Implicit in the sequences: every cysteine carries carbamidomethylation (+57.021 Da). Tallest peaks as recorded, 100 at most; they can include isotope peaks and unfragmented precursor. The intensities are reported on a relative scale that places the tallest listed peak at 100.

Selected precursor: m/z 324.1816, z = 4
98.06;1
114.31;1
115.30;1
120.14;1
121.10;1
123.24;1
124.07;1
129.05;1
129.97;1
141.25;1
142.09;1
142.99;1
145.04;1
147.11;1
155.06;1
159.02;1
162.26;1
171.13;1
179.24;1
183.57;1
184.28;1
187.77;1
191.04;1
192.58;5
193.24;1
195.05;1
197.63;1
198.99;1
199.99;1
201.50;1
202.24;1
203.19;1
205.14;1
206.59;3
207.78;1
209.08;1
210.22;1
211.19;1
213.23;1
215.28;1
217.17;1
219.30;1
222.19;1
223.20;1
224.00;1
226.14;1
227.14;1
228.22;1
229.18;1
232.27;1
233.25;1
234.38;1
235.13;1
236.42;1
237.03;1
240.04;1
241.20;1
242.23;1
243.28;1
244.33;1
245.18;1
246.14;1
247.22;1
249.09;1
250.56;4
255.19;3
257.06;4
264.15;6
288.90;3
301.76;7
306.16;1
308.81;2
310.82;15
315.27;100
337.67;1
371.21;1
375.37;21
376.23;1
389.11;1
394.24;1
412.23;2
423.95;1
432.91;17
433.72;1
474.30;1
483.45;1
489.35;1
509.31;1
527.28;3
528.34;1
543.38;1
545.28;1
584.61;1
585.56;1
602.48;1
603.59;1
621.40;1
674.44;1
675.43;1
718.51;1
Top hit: EKATDFIDKVK
Certainty: 90%
Modified residues: none | Elemental formula: C58H96N14O19 | Error: -0.2 ppm | Explained intensity: 29% | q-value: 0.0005 | Source protein: UPF0337 protein SAV0840 (SAV0840, Q99VG5) | Observed mass: 1292.697 Da
Interpreted peaks:
- 250.56: y6+++
- 264.15: b5-H2O++
- 288.90: y7+++
- 301.76: y5++
- 375.37: y6++
- 432.91: y7++
- 527.28: b5-H2O
- 528.34: b5-H2O isotope

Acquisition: The sample was prepared from Staphylococcus aureus subsp. aureus str. Newman. Recorded for this sample: strain: Newman; material: cells; medium: chemically defined medium without methionine; treatment: methionine addition after methionine deprivation; dose: 10 mM methionine. Proteins were subjected to digestion with trypsin. Low-resolution MS/MS; allow 0.5 m/z on fragment masses.